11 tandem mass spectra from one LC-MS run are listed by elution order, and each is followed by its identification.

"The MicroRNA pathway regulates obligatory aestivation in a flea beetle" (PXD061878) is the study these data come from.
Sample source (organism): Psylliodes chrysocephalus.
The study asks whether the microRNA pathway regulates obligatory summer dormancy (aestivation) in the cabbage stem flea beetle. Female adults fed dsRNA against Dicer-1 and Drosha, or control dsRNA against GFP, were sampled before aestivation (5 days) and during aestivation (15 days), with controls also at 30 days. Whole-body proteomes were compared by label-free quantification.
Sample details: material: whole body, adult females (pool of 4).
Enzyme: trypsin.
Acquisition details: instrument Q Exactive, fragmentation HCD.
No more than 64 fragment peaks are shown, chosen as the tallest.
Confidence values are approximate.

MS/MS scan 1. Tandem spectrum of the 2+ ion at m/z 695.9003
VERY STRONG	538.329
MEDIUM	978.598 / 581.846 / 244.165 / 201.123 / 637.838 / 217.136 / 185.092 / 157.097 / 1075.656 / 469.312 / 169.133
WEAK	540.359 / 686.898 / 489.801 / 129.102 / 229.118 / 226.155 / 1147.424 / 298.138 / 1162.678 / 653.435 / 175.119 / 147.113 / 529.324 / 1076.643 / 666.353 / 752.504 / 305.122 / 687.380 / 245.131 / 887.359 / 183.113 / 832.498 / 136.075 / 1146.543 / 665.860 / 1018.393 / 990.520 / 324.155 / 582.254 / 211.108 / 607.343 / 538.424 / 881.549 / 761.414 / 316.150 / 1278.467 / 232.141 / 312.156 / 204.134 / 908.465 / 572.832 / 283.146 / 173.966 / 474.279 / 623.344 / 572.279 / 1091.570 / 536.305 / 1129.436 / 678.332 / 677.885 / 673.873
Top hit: EVSPPEVIAPKPK, 99%
Formula: C64H107N15O19
Mass error: -0.5 ppm
Intensity explained: 70%
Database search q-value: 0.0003
Protein match: NADH dehydrogenase [ubiquinone] 1 alpha subcomplex subunit 7 (PSYICH_LOCUS5800, A0A9P0CS29)
Residues: 69-81
Precursor neutral mass: 1389.786 Da
Annotated peaks: 129.102 -> y1-H2O, 147.113 -> y1, 157.097 -> int(SP-CO), 185.092 -> int(SP), 201.123 -> a2, 211.108 -> b2-H2O, 226.155 -> y2-H2O, 229.118 -> b2, 244.165 -> y2, 298.138 -> b3-H2O, 316.150 -> b3, 324.155 -> int(PPE), 469.312 -> y4, 489.801 -> y9^2, 529.324 -> y10-H2O^2, 536.305 -> int(PPEVI), 538.329 -> y10^2, 572.832 -> y11-H2O^2, 581.846 -> y11^2, 607.343 -> int(PPEVIA), 653.435 -> y6, 686.898 -> parent-H2O^2, 687.380 -> parent-NH3^2, 752.504 -> y7, 881.549 -> y8, 978.598 -> y9, 1075.656 -> y10, 1162.678 -> y11

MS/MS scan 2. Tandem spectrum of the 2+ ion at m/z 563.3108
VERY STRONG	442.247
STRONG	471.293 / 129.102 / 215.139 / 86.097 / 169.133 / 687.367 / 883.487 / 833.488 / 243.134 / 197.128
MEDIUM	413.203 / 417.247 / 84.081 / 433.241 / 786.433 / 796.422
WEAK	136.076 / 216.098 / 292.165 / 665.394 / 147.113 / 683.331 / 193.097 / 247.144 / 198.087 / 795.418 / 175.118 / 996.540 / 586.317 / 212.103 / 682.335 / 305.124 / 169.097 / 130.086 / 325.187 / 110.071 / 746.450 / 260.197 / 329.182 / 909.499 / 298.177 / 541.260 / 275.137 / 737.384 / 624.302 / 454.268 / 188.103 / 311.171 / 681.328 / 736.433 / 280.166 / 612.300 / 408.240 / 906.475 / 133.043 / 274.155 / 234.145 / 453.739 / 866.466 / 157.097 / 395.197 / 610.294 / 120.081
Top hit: IEPVTDPNLK, 99%
Formula: C50H84N12O17
Mass error: -0.6 ppm
Intensity explained: 76%
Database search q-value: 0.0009
Protein match: Titin (PSYICH_LOCUS13344, A0A9P0D1M7)
Residues: 1428-1437
Precursor neutral mass: 1124.607 Da
Annotated peaks: 84.081 -> K-NH3 immonium, 86.097 -> L/I immonium, 129.102 -> y1-H2O, 130.086 -> y1-NH3, 147.113 -> y1, 169.133 -> int(PV-CO), 197.128 -> int(PV), 212.103 -> int(PN), 215.139 -> a2, 243.134 -> b2, 260.197 -> y2, 280.166 -> int(PVT-H2O), 298.177 -> int(PVT), 325.187 -> int(PNL), 413.203 -> int(PVTD), 433.241 -> y8-H2O^2, 442.247 -> y8^2, 454.268 -> y4-NH3, 471.293 -> y4, 586.317 -> y5, 624.302 -> int(PVTDPN), 687.367 -> y6, 786.433 -> y7, 866.466 -> y8-NH3, 883.487 -> y8

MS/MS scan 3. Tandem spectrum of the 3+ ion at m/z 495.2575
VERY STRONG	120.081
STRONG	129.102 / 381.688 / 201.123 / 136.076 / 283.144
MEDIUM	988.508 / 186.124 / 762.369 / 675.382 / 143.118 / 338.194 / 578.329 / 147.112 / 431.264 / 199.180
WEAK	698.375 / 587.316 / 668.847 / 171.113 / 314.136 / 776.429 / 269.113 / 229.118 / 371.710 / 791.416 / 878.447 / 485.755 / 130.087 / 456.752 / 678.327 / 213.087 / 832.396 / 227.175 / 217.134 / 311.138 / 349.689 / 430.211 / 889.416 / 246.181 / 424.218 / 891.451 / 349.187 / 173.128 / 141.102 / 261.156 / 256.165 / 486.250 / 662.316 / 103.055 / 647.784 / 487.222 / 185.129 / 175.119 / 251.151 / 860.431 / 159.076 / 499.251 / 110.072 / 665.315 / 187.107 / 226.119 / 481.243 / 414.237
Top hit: FYGKPDTPFGQVK, 99%
Formula: C71H102N16O19
Mass error: -0.0 ppm
Intensity explained: 60%
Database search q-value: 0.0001
Protein match: ATP synthase subunit f, mitochondrial (PSYICH_LOCUS3112, A0A9P0CMG5)
Residues: 23-35
Precursor neutral mass: 1482.751 Da
Annotated peaks: 120.081 -> F immonium, 129.102 -> y1-H2O, 130.087 -> y1-NH3, 136.076 -> Y immonium, 147.112 -> y1, 186.124 -> int(GK), 213.087 -> int(PD), 246.181 -> y2, 283.144 -> a2, 311.138 -> b2, 314.136 -> int(PDT), 338.194 -> y6^2, 349.187 -> int(YGK), 414.237 -> y4-NH3, 430.211 -> int(PFGQ), 431.264 -> y4, 485.755 -> y9-H2O^2, 578.329 -> y5, 587.316 -> y11^2, 668.847 -> y12^2, 675.382 -> y6, 776.429 -> y7, 889.416 -> b8-NH3, 891.451 -> y8, 988.508 -> y9

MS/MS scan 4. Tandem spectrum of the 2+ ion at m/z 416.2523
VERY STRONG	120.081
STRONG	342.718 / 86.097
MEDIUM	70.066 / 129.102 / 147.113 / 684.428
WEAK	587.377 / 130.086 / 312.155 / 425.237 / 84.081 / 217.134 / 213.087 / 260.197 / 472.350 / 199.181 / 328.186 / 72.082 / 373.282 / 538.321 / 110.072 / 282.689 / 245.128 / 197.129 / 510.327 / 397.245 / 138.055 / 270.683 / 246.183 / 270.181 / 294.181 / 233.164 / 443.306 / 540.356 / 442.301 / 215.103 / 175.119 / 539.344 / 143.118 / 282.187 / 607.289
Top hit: FPDVLLK, 99%
Formula: C41H66N8O10
Mass error: -0.2 ppm
Intensity explained: 89%
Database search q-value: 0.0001
Protein match: Probable arginine--tRNA ligase, cytoplasmic (PSYICH_LOCUS12745, A0A9P0D8P0)
Residues: 590-596
Precursor neutral mass: 830.490 Da
Annotated peaks: 70.066 -> P immonium, 72.082 -> V immonium, 84.081 -> K-NH3 immonium, 86.097 -> L/I immonium, 120.081 -> F immonium, 129.102 -> y1-H2O, 130.086 -> y1-NH3, 147.113 -> y1, 213.087 -> int(PD), 215.103 -> int(DV), 217.134 -> a2, 245.128 -> b2, 260.197 -> y2, 312.155 -> int(PDV), 328.186 -> int(DVL), 342.718 -> y6^2, 373.282 -> y3, 425.237 -> int(PDVL), 472.350 -> y4, 538.321 -> int(PDVLL), 587.377 -> y5, 684.428 -> y6

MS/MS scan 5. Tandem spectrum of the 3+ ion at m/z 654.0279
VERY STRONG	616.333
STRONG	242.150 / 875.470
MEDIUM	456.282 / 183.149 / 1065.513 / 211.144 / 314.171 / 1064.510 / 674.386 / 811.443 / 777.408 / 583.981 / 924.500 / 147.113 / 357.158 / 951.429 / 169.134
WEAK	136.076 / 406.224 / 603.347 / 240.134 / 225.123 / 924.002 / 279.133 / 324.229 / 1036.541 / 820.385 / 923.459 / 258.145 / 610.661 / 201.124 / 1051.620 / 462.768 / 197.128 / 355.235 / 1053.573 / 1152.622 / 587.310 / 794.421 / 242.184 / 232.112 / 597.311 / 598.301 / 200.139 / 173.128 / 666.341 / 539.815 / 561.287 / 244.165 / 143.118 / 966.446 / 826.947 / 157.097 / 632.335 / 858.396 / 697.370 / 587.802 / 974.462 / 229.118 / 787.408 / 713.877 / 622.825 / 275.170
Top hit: IPPVC[Carbamidomethyl]LQVELHASLQQK, 99%
Formula: C87H146N24O25S
Mass error: +0.4 ppm
Intensity explained: 52%
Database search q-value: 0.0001
Protein match: NADP-dependent oxidoreductase domain-containing protein (PSYICH_LOCUS2751, A0A9P0G968)
Residues: 177-193
Precursor neutral mass: 1959.062 Da
Annotated peaks: 147.113 -> y1, 183.149 -> a2, 211.144 -> b2, 258.145 -> y2-NH3, 275.170 -> y2, 357.158 -> int(PVC[Carbamidomethyl]), 406.224 -> y7^2, 462.768 -> y8^2, 583.981 -> y15^3, 598.301 -> int(PVC[Carbamidomethyl]LQ), 603.347 -> y5, 616.333 -> y16^3, 632.335 -> y11-NH3^2, 674.386 -> y6, 697.370 -> int(PVC[Carbamidomethyl]LQV), 713.877 -> b13-H2O^2, 777.408 -> y13^2, 794.421 -> y7-NH3, 811.443 -> y7, 826.947 -> y14^2, 875.470 -> y15^2, 924.002 -> y16^2, 924.500 -> y16^2 iso1, 1036.541 -> b9, 1053.573 -> y9, 1152.622 -> y10
Likely also present: LQIMC[Carbamidomethyl]VVEDAK/2 at m/z 653.33, with 242.150 -> b2, 355.235 -> b3, 561.287 -> y5, 820.385 -> y7, 951.429 -> y8, 1064.510 -> y9

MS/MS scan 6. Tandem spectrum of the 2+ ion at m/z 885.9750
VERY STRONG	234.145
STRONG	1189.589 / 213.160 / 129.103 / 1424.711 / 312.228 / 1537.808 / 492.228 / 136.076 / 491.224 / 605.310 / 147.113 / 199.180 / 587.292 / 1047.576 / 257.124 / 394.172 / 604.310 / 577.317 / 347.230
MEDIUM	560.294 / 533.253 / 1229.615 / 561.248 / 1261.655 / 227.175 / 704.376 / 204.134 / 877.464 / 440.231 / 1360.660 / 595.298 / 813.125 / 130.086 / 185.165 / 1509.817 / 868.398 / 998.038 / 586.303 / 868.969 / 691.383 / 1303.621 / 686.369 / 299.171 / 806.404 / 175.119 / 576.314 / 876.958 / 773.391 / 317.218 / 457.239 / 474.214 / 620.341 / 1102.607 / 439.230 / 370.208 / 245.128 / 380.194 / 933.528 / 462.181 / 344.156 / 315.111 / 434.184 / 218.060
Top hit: LLFSSPRPESFYISK, 90%
Formula: C84H127N19O23
Mass error: +0.1 ppm
Intensity explained: 30%
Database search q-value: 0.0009
Protein match: Laminin subunit gamma-1 (PSYICH_LOCUS1094, A0A9P0G280)
Residues: 138-152
Precursor neutral mass: 1769.935 Da
Annotated peaks: 129.103 -> y1-H2O, 130.086 -> y1-NH3, 136.076 -> Y immonium, 147.113 -> y1, 199.180 -> a2, 227.175 -> b2, 234.145 -> y2, 347.230 -> y3, 876.958 -> parent-H2O^2, 877.464 -> parent-NH3^2, 1261.655 -> b11, 1424.711 -> b12, 1509.817 -> a13, 1537.808 -> b13

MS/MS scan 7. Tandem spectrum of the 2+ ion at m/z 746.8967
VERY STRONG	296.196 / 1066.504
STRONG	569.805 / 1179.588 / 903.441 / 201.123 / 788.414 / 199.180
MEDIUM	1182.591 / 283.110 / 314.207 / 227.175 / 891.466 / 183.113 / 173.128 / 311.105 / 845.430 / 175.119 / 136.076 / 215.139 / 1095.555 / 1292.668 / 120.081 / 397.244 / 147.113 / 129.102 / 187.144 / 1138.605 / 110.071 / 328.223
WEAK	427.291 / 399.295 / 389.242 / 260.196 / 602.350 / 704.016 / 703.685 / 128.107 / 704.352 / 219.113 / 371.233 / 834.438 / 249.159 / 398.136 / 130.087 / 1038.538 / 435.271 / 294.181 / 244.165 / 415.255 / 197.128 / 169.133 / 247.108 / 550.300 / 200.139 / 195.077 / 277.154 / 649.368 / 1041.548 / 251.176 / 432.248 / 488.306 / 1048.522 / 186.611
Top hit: VTILYDGENVELK, 99%
Formula: C67H109N15O23
Mass error: -2.2 ppm
Intensity explained: 62%
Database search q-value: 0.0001
Protein match: Titin (PSYICH_LOCUS13790, A0A9P0D7V0)
Residues: 3176-3188
Precursor neutral mass: 1491.779 Da
Annotated peaks: 129.102 -> y1-H2O, 130.087 -> y1-NH3, 136.076 -> Y immonium, 147.113 -> y1, 173.128 -> a2, 183.113 -> b2-H2O, 187.144 -> int(TI-CO), 197.128 -> int(TI-H2O), 199.180 -> int(IL-CO), 201.123 -> b2, 215.139 -> int(TI), 227.175 -> int(IL), 249.159 -> int(LY-CO), 260.196 -> y2, 277.154 -> int(LY), 296.196 -> b3-H2O, 314.207 -> b3, 328.223 -> int(TIL), 371.233 -> y3-H2O, 389.242 -> y3, 399.295 -> a4, 427.291 -> b4, 488.306 -> y4, 602.350 -> y5, 788.414 -> y7, 903.441 -> y8, 1066.504 -> y9, 1179.588 -> y10, 1292.668 -> y11

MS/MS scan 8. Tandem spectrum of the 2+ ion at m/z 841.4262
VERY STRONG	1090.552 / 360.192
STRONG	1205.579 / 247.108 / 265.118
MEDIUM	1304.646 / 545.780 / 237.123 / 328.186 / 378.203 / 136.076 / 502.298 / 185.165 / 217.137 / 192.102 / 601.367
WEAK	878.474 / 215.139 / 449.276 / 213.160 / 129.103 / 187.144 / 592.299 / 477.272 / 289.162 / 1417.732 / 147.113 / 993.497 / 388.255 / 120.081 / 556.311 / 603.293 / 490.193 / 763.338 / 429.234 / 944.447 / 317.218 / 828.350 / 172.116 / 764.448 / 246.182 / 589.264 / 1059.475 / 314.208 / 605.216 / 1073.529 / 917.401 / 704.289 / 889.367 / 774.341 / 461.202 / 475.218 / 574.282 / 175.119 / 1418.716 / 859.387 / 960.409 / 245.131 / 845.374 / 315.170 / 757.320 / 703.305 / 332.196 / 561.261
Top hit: YTIVDPDNYVNAAVK, 99%
Formula: C76H116N18O25
Mass error: +1.2 ppm
Intensity explained: 82%
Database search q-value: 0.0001
Protein match: Vitellogenin (PSYICH_LOCUS4678, A0A9P0GB72)
Residues: 714-728
Precursor neutral mass: 1680.838 Da
Annotated peaks: 129.103 -> y1-H2O, 136.076 -> Y immonium, 147.113 -> y1, 185.165 -> int(IV-CO), 187.144 -> int(TI-CO), 213.160 -> int(IV), 215.139 -> int(TI), 237.123 -> a2, 246.182 -> y2, 247.108 -> b2-H2O, 265.118 -> b2, 314.208 -> int(TIV), 317.218 -> y3, 328.186 -> int(IVD), 360.192 -> b3-H2O, 378.203 -> b3, 388.255 -> y4, 429.234 -> int(TIVD), 449.276 -> a4, 477.272 -> b4, 490.193 -> int(PDNY), 502.298 -> y5, 545.780 -> y10^2, 574.282 -> b5-H2O, 589.264 -> int(PDNYV), 592.299 -> b5, 601.367 -> y6, 603.293 -> y11^2, 703.305 -> int(PDNYVN), 878.474 -> y8, 993.497 -> y9, 1073.529 -> y10-NH3, 1090.552 -> y10, 1205.579 -> y11, 1304.646 -> y12, 1417.732 -> y13

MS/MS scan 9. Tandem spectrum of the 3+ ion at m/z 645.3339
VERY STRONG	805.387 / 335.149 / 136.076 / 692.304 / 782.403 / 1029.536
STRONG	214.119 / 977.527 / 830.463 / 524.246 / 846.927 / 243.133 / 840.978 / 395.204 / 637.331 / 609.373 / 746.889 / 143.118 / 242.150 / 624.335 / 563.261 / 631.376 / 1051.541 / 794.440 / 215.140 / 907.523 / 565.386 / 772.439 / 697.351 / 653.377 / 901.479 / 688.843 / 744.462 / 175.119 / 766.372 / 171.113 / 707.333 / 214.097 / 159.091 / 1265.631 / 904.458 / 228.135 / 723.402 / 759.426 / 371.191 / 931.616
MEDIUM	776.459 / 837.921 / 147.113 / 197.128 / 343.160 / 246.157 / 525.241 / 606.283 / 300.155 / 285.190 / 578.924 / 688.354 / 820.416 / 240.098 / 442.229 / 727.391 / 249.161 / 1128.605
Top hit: AGLEAVQDVEQAVADKYK, 99%
Formula: C84H136N22O30
Mass error: +0.3 ppm
Intensity explained: 29%
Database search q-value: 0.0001
Protein match: Titin (PSYICH_LOCUS13344, A0A9P0D1M7)
Residues: 2843-2860
Precursor neutral mass: 1932.980 Da
Annotated peaks: 136.076 -> Y immonium, 147.113 -> y1, 242.150 -> b3, 300.155 -> int(GLE), 343.160 -> int(VQD), 371.191 -> b4, 442.229 -> b5, 624.335 -> y5, 688.843 -> y12-NH3^2, 697.351 -> y12^2, 723.402 -> y6, 746.889 -> y13^2, 766.372 -> b8-H2O, 782.403 -> y14^2, 794.440 -> y7, 837.921 -> y15-H2O^2, 846.927 -> y15^2, 1051.541 -> y9, 1265.631 -> y11

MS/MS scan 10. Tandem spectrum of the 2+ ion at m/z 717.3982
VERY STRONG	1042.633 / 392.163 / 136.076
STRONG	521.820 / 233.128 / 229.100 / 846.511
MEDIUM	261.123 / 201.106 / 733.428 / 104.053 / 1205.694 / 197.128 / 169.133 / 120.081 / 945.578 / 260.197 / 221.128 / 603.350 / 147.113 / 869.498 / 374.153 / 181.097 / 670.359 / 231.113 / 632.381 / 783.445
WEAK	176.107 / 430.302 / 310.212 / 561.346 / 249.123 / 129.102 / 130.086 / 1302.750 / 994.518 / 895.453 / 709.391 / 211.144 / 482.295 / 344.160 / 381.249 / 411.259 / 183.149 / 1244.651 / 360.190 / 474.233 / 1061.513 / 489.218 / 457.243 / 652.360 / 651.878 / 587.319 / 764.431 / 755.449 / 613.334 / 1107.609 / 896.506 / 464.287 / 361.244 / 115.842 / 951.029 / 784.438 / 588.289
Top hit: MPYPVITAMGILK, 99%
Formula: C67H112N14O16S2
Mass error: -0.3 ppm
Intensity explained: 80%
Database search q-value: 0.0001
Protein match: fumarate hydratase (PSYICH_LOCUS5614, A0A9P0GC51)
Residues: 79-91
Precursor neutral mass: 1432.782 Da
Annotated peaks: 104.053 -> M immonium, 129.102 -> y1-H2O, 130.086 -> y1-NH3, 136.076 -> Y immonium, 147.113 -> y1, 169.133 -> int(PV-CO), 197.128 -> int(PV), 201.106 -> a2, 229.100 -> b2, 233.128 -> int(PY-CO), 260.197 -> y2, 261.123 -> int(PY), 310.212 -> int(PVI), 360.190 -> int(YPV), 374.153 -> b3-H2O, 392.163 -> b3, 411.259 -> int(PVIT), 430.302 -> y4, 457.243 -> int(PYPV), 464.287 -> y9-H2O^2, 482.295 -> int(PVITA), 489.218 -> b4, 521.820 -> y10^2, 561.346 -> y5, 588.289 -> b5, 603.350 -> y11^2, 613.334 -> int(PVITAM), 632.381 -> y6, 651.878 -> y12^2, 733.428 -> y7, 846.511 -> y8, 945.578 -> y9, 1042.633 -> y10, 1061.513 -> b10, 1205.694 -> y11, 1302.750 -> y12
Likely also present: FTYPLLGIHLVADYGQTLK/3 at m/z 717.06, with 249.123 -> b2, 361.244 -> y3, 709.391 -> y6, 895.453 -> y8, 994.518 -> y9, 1107.609 -> y10

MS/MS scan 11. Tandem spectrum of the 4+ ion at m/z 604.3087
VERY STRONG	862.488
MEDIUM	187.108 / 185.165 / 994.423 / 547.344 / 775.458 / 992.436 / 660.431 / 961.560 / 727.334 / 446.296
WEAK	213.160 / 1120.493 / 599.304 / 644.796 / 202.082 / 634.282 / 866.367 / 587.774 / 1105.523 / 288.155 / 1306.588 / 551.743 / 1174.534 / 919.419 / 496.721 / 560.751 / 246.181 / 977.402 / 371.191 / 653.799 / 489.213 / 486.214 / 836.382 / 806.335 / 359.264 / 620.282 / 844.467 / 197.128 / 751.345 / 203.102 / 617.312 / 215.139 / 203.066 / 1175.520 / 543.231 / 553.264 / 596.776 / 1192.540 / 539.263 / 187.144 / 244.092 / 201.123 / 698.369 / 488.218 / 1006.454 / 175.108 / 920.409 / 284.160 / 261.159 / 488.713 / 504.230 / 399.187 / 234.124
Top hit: SVTTC[Carbamidomethyl]AKDEISNFVSDLTSLVK, 99%
Formula: C103H172N26O38S
Mass error: +0.4 ppm
Intensity explained: 70%
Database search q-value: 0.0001
Protein match: Uncharacterized protein (PSYICH_LOCUS3231, A0A9P0CLP0)
Residues: 127-148
Precursor neutral mass: 2413.206 Da
Annotated peaks: 175.108 -> int(TT-CO), 185.165 -> int(LV-CO), 187.108 -> b2, 201.123 -> int(VT), 202.082 -> int(SN), 203.066 -> int(SD), 203.102 -> int(TT), 213.160 -> int(LV), 215.139 -> y4-NH3^2, 246.181 -> y2, 288.155 -> b3, 359.264 -> y3, 371.191 -> b4-H2O, 446.296 -> y4, 496.721 -> b9^2, 547.344 -> y5, 553.264 -> b10^2, 587.774 -> b11-H2O^2, 596.776 -> b11^2, 644.796 -> b12-H2O^2, 653.799 -> b12^2, 660.431 -> y6, 727.334 -> b13^2, 775.458 -> y7, 844.467 -> y8-H2O, 862.488 -> y8, 961.560 -> y9, 992.436 -> b9, 1105.523 -> b10, 1174.534 -> b11-H2O, 1175.520 -> b11-NH3, 1192.540 -> b11, 1306.588 -> b12